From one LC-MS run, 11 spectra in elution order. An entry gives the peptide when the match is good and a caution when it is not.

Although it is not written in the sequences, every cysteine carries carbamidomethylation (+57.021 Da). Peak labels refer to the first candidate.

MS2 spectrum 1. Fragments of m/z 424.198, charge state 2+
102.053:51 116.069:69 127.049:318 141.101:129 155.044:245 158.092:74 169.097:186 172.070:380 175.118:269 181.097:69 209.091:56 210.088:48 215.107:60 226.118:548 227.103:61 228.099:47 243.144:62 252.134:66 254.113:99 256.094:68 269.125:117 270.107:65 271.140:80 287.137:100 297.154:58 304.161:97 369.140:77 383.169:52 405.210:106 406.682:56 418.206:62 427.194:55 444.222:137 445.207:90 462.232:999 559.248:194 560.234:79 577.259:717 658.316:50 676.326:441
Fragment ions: imm(E) 102.053; b2-17 155.044; y1-17 158.092; b2 172.070; y1 175.118; a3 243.144; b3-17 254.113; b3 271.140; y2-17 287.137; y2 304.161; b4-17 369.140; y3 405.210; y4-18 444.222; y4-17 445.207; y4 462.232; y5-18 559.248; y5-17 560.234; y5 577.259; y6-18 658.316; y6 676.326
Call: GNVDGTER
ID confidence: secure
Alternative assignments: none
Monoisotopic mass: 846.3832 Da
Bonds covered: 6 of 7
Order not shown by the fragments: G1-N2

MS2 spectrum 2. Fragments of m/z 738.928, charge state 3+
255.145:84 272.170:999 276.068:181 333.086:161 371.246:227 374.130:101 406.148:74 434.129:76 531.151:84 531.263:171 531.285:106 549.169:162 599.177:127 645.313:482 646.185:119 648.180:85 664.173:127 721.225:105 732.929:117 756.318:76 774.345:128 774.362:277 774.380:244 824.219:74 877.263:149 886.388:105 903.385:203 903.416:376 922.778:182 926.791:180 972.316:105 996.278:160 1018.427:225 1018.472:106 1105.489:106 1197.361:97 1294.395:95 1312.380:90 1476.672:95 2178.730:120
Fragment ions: y2-17 255.145; y2 272.170; b2 276.068; b3 333.086; y3 371.246; int(GDNS) 374.130; b4 434.129; b5-18 531.151; y4 531.263; b5 549.169; y5 645.313; b6-18 646.185; precursor-18^3 732.929; y6 774.362; b7 824.219; y7-17 886.388; y7 903.385; b9 996.278; y8 1018.427; b11 1197.361; b12 1312.380
Call: CDGTDDCGDNSDEENCVPR
ID confidence: secure
Alternative assignments: none
Monoisotopic mass: 2213.7532 Da
Bonds covered: 13 of 18
Order not shown by the fragments: C1-D2, D6-C7, G8-D9, N10-S11, P18-R19

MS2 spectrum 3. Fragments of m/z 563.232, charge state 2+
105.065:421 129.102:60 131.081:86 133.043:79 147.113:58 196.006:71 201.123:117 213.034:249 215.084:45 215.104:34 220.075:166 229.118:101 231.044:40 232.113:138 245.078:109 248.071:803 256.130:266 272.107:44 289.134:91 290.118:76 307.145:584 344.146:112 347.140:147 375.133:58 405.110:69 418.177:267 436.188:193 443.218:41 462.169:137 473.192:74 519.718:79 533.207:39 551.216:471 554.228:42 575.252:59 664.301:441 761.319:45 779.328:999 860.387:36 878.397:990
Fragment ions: y1-18 129.102; imm(C(cam)) 133.043; y1 147.113; int(DI-28) 201.123; int(VD) 215.104; a2 220.075; int(DI) 229.118; int(DE) 245.078; b2 248.071; y2-18 289.134; y2-17 290.118; y2 307.145; int(DID) 344.146; b3 347.140; int(CVD) 375.133; int(DEC) 405.110; y3-18 418.177; y3 436.188; int(VDID) 443.218; b4 462.169; int(DIDE) 473.192; y8^2 519.718; y4-18 533.207; y4 551.216; precursor-18^2 554.228; b5 575.252; y5 664.301; y6-18 761.319; y6 779.328; y7-18 860.387; y7 878.397
Call: SCVDIDECK
ID confidence: secure
Alternative assignments: none
Monoisotopic mass: 1124.4478 Da
Bonds covered: 8 of 8
Order not shown by the fragments: none

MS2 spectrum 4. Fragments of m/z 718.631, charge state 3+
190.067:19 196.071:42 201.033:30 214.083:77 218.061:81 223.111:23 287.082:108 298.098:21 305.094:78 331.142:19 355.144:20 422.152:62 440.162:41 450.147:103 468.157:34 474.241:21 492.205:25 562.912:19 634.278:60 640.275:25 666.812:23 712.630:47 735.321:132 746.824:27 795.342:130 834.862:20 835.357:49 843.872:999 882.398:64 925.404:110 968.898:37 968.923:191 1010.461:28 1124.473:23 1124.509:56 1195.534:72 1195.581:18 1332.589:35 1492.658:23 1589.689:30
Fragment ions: a2 190.067; b2 218.061; b3-18 287.082; int(CH) 298.098; b3 305.094; int(PPC) 355.144; a4 440.162; b4-18 450.147; b4 468.157; y4 474.241; int(PPCH) 492.205; y5 634.278; y11^2 666.812; precursor-18^3 712.630; y6 735.321; y12^2 746.824; y13^2 795.342; y14-18^2 834.862; y14-17^2 835.357; y14^2 843.872; y7 882.398; y15^2 925.404; y16^2 968.923; y8 1010.461; y9 1124.473; y10 1195.534; y11 1332.589; y12 1492.658; y13 1589.689
Call: GCSYPPCHANQFTCQNGR
ID confidence: secure
Alternative assignments: none
Monoisotopic mass: 2152.8626 Da
Bonds covered: 13 of 17
Order not shown by the fragments: G1-C2, Q15-R18

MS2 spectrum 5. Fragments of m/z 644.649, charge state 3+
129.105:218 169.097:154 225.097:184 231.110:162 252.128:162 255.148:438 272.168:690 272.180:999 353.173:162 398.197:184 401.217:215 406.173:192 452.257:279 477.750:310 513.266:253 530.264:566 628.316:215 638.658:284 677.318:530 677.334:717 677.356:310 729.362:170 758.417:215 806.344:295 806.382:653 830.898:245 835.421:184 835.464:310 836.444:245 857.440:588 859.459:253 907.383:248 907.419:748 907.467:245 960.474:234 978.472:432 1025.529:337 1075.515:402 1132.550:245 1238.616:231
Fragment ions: y2-17 255.148; y2 272.168; y3 401.217; b4 452.257; b9^2 477.750; b10^2 513.266; y4 530.264; b12^2 628.316; precursor-18^3 638.658; y5 677.318; y6 806.382; b15^2 830.898; b8 857.440; y7 907.419; y8 978.472; b10 1025.529; y9 1075.515; y10 1132.550; b12-17 1238.616
Call: KVSHQGYGPATEFEEPR
ID confidence: secure
Alternative assignments: none
Monoisotopic mass: 1930.9173 Da
Bonds covered: 10 of 16
Order not shown by the fragments: K1-H4, Q5-Y7, P16-R17

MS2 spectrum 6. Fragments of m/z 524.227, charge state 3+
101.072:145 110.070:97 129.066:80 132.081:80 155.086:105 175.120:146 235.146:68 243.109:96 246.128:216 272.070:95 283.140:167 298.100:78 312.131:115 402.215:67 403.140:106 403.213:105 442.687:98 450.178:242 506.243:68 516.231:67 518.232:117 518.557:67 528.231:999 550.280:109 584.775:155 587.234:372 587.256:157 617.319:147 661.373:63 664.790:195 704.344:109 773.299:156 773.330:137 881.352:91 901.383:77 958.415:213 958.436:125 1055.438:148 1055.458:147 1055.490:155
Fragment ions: imm(Q) 101.072; imm(H) 110.070; y1 175.120; b3 243.109; int(PGQ) 283.140; int(HC) 298.100; b4 403.140; y6-17^2 442.687; y3 450.178; b5 516.231; precursor-18^3 518.232; precursor-17^3 518.557; y8^2 528.231; y9^2 584.775; y4 587.234; y10^2 664.790; y5 773.330; y6 901.383; y7 958.415; y8 1055.438
Call: GGQCIPGQWHCDR
ID confidence: secure
Alternative assignments: none
Monoisotopic mass: 1569.6565 Da
Bonds covered: 9 of 12
Order not shown by the fragments: G1-Q3, C11-D12

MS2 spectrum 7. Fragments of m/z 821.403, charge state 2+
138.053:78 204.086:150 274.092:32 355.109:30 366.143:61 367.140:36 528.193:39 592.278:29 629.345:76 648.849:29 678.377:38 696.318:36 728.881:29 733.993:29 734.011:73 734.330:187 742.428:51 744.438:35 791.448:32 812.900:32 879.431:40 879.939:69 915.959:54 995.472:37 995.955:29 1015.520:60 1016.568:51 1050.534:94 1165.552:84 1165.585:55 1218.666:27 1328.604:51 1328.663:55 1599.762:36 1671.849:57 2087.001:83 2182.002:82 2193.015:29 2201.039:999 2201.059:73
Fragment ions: b5 592.278; b14^2 734.330; y7 791.448; precursor-17^2 812.900; y10 1050.534; y11 1165.552; y12 1328.604
Call: ANKYDGSDLVAMTTR
ID confidence: probable
Alternative assignments: none
Monoisotopic mass: 1640.7828 Da
Bonds covered: 5 of 14
Order not shown by the fragments: A1-K3, G6-D8, L9-T14

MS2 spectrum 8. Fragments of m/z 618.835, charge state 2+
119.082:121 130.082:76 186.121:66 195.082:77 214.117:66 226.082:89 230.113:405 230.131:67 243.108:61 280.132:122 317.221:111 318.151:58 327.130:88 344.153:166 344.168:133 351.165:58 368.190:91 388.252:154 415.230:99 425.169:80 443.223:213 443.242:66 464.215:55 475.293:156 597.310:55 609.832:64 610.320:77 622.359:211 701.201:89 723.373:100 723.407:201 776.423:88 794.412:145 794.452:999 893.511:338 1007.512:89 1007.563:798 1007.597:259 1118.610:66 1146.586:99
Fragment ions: no assignments
Call: not identified

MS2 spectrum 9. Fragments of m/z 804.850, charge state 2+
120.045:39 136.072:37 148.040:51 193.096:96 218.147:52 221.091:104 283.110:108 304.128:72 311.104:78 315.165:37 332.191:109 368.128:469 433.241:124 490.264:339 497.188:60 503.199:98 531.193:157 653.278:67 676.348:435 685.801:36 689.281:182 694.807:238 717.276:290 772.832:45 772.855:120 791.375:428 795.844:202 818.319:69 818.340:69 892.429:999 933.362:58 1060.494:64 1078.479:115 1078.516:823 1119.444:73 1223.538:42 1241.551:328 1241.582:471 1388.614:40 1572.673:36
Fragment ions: a2 193.096; y2 218.147; b2 221.091; y3-17 315.165; y3 332.191; b3 368.128; y4 433.241; y5 490.264; int(M(+15.99)YW) 497.188; a4 503.199; b4 531.193; b5-64 653.278; y6 676.348; y11-18^2 685.801; a5 689.281; y11^2 694.807; b5 717.276; y7 791.375; precursor-18^2 795.844; b6 818.319; y8 892.429; b7 933.362; y9-18 1060.494; y9 1078.479; b8 1119.444; y10-18 1223.538; y10 1241.551; y11 1388.614
Call: GYM(+15.99)YWTDWGTNAK
ID confidence: secure
Alternative assignments: none
Monoisotopic mass: 1607.6715 Da
Bonds covered: 10 of 12
Order not shown by the fragments: G1-Y2, A12-K13

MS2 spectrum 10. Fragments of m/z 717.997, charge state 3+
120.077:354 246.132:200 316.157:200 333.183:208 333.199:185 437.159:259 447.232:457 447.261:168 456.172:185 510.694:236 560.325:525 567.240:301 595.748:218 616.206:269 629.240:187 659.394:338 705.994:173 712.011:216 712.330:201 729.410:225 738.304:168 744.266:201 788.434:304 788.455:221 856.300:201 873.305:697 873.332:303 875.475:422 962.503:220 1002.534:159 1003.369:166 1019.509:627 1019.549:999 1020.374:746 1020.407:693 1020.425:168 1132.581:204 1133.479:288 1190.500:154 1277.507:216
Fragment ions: y3 447.232; b4 456.172; y4 560.325; b5 616.206; int(PENCQ) 629.240; y5 659.394; precursor-17^3 712.330; b6 744.266; y6 788.434; b7 873.305; y7 875.475; y8 962.503; y9 1019.509; b8 1020.374; y10 1132.581; b9 1133.479; b10 1190.500; b11 1277.507
Call: DPENCQEFLGSSEVINWK
ID confidence: probable
Alternative assignments: none
Monoisotopic mass: 2150.9579 Da
Bonds covered: 12 of 17
Order not shown by the fragments: D1-N4, N16-K18

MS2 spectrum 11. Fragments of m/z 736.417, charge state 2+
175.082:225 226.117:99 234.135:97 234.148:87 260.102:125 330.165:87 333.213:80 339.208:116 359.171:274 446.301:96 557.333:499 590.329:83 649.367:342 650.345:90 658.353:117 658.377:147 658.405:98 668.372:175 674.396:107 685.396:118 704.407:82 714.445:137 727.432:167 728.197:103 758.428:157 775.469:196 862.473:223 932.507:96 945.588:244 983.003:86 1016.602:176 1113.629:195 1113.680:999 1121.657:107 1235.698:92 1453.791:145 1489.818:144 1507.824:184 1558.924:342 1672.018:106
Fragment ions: no assignments
Call: unknown

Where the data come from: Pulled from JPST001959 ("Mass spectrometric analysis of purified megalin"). Sample from Rattus rattus. Megalin was purified from rat tissue and analysed by mass spectrometry to identify co-purified proteins that may be endogenous ligands. The study consists of a single run of the purified megalin preparation. Conditions of this sample: extract: purified megalin with co-purified proteins. The protease used was trypsin. Tandem mass spectra were obtained on TripleTOF 5600.